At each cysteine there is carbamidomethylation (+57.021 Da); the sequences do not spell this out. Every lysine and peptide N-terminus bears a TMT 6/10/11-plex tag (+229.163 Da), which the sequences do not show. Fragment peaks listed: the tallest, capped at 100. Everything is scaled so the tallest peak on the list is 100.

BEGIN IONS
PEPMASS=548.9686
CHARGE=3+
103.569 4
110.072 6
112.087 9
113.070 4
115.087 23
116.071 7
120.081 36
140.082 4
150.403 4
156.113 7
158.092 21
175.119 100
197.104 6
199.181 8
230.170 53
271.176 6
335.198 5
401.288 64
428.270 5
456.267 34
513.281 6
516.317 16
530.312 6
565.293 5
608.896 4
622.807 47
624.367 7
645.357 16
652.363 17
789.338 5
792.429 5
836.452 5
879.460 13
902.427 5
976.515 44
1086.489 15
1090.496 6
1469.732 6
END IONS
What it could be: {"PEGRPSFEDLLR": 0.99}
PTMs: only the fixed ones; Calculated monoisotopic mass: 1643.8834 Da; Share of listed intensity explained: 80%; Cleavages seen: 9 of 11; Source protein: Tyrosine-protein kinase Tec (TEC, P42680); Organism: Homo sapiens; Neutral mass: 1643.884 Da; Stretches of unproven order: P1-E2
Matched peaks:
175.119  y1
401.288  y3
516.317  y4
645.357  y5
792.429  y6
879.460  y7
976.515  y8
456.267  b2
513.281  b3
335.198  b4^2+
565.293  b8^2+
622.807  b9^2+
158.092  y1-NH3
271.176  y2-NH3
652.363  b4-NH3
836.452  b6-NH3
428.270  a2
112.087  imm R-NH3
120.081  imm F
230.170  whole tag

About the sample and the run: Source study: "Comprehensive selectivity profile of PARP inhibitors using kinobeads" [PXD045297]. The analysed material came from Homo sapiens. Sample conditions: material: lysate mix of HEK293, K-562, HepG2 cells and placenta; method: kinobeads pull-down, TMT labelled. Digestion enzyme: trypsin.